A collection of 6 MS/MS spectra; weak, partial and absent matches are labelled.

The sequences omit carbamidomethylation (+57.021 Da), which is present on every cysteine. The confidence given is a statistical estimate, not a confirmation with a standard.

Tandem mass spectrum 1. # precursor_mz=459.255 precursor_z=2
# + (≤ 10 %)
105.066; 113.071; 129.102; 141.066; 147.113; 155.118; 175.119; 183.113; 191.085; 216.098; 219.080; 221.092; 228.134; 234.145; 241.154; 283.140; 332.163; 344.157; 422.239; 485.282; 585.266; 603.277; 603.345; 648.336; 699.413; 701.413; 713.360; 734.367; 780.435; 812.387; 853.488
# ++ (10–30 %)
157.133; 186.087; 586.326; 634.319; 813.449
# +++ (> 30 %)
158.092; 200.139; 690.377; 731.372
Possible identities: {"NLSQQLSK": "more likely than not, 75%"}
Annotated peaks:
ion	m/z
y1-H2O	129.102
y1	147.113
a2	200.139
b2	228.134
y2	234.145
int SQQ	344.157
y5	603.345
y6	690.377

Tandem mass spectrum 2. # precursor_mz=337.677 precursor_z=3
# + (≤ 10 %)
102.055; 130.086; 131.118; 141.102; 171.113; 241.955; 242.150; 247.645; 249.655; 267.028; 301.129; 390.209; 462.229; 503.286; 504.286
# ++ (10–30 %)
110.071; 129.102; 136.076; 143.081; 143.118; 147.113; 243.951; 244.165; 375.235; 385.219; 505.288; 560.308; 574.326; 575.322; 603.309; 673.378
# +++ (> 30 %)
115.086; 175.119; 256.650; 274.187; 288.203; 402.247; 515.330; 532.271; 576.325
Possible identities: none found

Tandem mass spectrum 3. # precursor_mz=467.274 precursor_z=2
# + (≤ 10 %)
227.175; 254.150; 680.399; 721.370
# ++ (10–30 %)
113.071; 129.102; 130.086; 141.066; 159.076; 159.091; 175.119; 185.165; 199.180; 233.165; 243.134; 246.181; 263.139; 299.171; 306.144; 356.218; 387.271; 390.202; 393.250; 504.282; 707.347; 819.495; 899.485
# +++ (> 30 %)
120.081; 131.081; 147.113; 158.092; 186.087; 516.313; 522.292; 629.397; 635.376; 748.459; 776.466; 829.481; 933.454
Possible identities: {"NALIEFVK": "almost certain, 99%"}
Mods: none; Calculated monoisotopic mass: 932.5331 Da; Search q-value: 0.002
Annotated peaks:
ion	m/z
immonium F	120.081
y1-H2O	129.102
y1-NH3	130.086
y1	147.113
a2	158.092
b2	186.087
int LI-CO	199.180
int LI	227.175
int IE	243.134
y2	246.181
b3	299.171
int LIE	356.218
int IEF	390.202
y3	393.250
y4-H2O	504.282
y4	522.292
y5	635.376
y6	748.459
y7	819.495

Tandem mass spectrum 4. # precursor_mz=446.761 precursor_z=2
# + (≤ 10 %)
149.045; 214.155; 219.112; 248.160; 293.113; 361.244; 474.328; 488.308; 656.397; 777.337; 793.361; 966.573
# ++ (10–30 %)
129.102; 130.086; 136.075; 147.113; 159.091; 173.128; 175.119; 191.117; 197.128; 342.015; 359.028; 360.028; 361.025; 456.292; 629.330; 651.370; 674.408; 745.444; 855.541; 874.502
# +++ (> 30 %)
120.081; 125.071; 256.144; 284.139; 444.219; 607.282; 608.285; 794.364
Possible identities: {"QIYELVK": "more likely than not, 65%"}
Annotated peaks:
ion	m/z
y1-H2O	129.102
y1-NH3	130.086
immonium Y	136.075
y1	147.113
a2	214.155
y4	488.308
b5-H2O	629.330
y5	651.370

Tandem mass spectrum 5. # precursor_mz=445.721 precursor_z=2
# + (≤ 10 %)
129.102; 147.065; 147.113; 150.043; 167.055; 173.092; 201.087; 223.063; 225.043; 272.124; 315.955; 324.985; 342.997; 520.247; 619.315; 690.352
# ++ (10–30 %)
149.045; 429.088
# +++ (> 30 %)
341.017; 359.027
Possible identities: {"AEAVGSGSGR": "more likely than not, 80%"}
Annotated peaks:
ion	m/z
a2	173.092
b2	201.087
b3	272.124
y6	520.247
y7	619.315
y8	690.352

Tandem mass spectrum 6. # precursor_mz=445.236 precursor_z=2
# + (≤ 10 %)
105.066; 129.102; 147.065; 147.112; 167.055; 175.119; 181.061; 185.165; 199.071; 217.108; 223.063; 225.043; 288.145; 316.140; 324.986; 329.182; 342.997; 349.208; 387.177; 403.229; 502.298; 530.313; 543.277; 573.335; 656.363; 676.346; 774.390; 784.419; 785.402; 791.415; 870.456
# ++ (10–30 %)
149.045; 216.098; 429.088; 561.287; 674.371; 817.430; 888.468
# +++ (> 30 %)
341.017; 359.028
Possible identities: {"SQLPDTTK": "more likely than not, 80%"}
Annotated peaks:
ion	m/z
y1-H2O	129.102
y1	147.112
b2-NH3	199.071
b2	216.098
b3	329.182
y3	349.208
y5-H2O	543.277
y5	561.287
y6-H2O	656.363
y6	674.371
y7-H2O	784.419
y7-NH3	785.402

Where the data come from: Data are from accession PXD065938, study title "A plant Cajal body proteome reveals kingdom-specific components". Sample: Nicotiana benthamiana. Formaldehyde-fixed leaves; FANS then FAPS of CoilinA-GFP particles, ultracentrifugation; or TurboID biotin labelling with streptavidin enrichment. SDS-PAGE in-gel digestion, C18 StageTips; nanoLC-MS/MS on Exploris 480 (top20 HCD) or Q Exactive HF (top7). enzyme=trypsin. The software merged each recognised isotope cluster into one peak at charge 1.